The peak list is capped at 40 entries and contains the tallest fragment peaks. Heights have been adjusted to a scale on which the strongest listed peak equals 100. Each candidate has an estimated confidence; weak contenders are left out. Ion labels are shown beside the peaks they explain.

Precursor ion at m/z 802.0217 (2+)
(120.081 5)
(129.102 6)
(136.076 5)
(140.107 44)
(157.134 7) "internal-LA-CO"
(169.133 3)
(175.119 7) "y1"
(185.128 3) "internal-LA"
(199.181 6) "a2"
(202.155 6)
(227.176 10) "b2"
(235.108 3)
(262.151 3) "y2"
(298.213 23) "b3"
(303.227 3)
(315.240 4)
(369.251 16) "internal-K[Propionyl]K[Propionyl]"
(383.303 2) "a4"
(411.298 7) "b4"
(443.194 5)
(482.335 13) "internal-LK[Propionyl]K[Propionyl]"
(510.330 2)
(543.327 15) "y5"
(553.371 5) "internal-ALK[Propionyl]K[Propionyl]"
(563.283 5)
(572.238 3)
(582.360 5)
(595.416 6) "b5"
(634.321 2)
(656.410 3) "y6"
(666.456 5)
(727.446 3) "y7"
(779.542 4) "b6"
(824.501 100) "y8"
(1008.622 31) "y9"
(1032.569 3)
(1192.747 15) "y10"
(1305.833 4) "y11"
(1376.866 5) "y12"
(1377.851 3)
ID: LLALK[Propionyl]K[Propionyl]PALPALSR (prob. 90%)
Precursor error: +3.5 ppm
Explained intensity: 72%
Bonds covered: 10 of 13
Protein: Mitochondrial fission regulator 1-like (MTFR1L, Q9H019)
Species: Homo sapiens
Precursor neutral mass: 1602.029 Da
Residues the ladder does not order: P10-L12

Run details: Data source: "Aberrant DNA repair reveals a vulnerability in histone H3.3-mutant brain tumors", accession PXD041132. Sample: Homo sapiens. Conditions of this sample: strain: U2OS; material: cells (histone gel bands from total extract). Enzyme: trypsin. Instrument = Q Exactive HF; fragmentation = HCD.